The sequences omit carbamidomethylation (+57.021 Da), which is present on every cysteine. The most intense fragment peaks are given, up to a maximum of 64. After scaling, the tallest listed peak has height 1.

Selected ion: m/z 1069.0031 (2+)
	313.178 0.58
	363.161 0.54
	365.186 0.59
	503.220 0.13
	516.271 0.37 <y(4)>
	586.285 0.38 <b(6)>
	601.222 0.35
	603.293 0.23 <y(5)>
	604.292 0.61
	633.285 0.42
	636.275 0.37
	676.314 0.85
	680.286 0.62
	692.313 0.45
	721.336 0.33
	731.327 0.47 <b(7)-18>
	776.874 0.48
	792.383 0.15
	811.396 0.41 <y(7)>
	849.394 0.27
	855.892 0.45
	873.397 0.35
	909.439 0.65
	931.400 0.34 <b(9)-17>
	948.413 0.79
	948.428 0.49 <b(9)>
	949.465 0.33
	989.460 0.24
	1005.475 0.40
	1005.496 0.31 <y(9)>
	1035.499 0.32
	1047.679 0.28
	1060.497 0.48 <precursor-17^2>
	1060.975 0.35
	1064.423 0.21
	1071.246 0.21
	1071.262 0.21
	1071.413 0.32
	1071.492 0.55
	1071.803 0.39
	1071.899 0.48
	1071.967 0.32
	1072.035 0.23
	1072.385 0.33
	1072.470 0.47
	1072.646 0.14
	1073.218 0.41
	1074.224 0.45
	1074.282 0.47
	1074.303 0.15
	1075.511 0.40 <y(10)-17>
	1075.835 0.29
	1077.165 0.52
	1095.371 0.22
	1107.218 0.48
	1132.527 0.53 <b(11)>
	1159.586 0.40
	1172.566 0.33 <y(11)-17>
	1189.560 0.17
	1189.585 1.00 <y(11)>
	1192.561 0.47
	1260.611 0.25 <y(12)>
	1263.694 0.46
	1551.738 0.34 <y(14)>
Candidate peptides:
1) GQELSAYQAPSPPAHSGFHR, probability 85%
Mods: none | Theoretical neutral mass: 2136.0137 Da | Explained intensity: 25% | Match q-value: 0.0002 | Termini: one end was not made by the enzyme | Stretches of unproven order: G1-A6, Y7-Q8, P10-S11, A14-H15, G17-R20

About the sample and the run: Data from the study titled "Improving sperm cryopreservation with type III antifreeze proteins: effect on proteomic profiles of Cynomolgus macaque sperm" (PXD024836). Experimental condition: organism: Macaca fascicularis; material: sperm. Peptides were generated by digestion with trypsin. MS instrument: timsTOF Pro.